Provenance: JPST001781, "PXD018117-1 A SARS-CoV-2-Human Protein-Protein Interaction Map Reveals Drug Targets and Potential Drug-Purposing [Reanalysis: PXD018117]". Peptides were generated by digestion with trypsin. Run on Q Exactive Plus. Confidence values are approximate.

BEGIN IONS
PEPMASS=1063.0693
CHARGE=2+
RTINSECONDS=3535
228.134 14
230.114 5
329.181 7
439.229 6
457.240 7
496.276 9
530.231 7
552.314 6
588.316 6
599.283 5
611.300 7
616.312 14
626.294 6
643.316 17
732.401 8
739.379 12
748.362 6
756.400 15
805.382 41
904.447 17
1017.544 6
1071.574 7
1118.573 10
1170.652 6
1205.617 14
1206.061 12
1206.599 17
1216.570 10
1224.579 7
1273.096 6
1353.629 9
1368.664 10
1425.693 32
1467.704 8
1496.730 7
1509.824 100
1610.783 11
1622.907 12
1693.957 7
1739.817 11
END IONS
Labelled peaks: 1071.574: y9, 1170.652: y10 +V, 1509.824: y13 +PEL, 1622.907: y14 +L, 1693.957: y15 +A, 616.312: b6, 439.229: b5-CH4SO, 552.314: b6-CH4SO, 599.283: b6-NH3, 588.316: a6
Best candidate: VM[Oxidation]GQALPELVDQVVEVVQR [90%]
Modified residues: oxidation on M2 | Elemental formula: C92H157N25O30S | Matched intensity: 33% | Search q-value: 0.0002 | Observed mass: 2124.124 Da | Order not fixed by the main ion series: V1-Q4, P7-L9, D11-R19